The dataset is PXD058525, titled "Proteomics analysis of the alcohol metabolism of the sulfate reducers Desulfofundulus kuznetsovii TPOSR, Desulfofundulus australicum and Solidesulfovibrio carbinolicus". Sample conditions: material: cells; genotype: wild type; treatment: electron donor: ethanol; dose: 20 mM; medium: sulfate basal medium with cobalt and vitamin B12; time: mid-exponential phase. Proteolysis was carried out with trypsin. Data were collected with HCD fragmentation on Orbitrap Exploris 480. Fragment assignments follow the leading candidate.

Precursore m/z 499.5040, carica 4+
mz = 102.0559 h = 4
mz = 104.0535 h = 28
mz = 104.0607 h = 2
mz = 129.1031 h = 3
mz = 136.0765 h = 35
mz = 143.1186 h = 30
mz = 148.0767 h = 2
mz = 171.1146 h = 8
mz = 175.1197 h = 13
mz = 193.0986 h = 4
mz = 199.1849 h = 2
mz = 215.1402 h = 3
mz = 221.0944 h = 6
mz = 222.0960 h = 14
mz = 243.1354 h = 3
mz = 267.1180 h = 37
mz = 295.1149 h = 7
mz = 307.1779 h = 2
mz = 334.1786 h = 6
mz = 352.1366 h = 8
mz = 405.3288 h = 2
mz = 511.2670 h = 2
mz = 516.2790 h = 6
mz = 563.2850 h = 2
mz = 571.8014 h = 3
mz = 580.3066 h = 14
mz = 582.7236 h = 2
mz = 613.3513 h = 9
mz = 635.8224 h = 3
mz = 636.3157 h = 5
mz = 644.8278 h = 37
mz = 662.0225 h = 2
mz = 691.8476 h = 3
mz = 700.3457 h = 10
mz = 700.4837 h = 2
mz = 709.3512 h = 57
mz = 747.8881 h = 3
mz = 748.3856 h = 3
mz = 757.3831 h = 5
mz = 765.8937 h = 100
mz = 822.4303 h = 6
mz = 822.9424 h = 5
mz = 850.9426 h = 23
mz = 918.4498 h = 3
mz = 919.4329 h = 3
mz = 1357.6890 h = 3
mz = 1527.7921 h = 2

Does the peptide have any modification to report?
The answer is no.

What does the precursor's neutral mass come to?
From (m/z − 1.00728) × 4 we get 1993.987 Da.

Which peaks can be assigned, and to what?
ion	m/z
immonium E	102.0559
immonium M	104.0535
immonium Y	136.0765
internal-GI-CO	143.1186
internal-GI	171.1146
y1	175.1197
internal-YG-CO	193.0986
internal-LE-CO	215.1402
internal-YG	221.0944
internal-LE	243.1354
a2	267.1180
b2	295.1149
y4++	307.1779
internal-YGI	334.1786
b3	352.1366
y7++	516.2790
y8-NH3++	571.8014
y8++	580.3066
y4	613.3513
y9-H2O++	635.8224
y9-NH3++	636.3157
y9++	644.8278
y10-H2O++	700.3457
y10++	709.3512
y11-NH3++	757.3831
y11++	765.8937
y12++	822.4303
y13++	850.9426

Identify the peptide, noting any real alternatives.
MYGILEEQFRDYFKR [99%]

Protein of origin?
Small ribosomal subunit protein uS4 (rpsD, A0A4P6HSP9, Solidesulfovibrio carbinolicus), residues 66 to 80.

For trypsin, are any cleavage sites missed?
Missed after R10 and K14; count 2.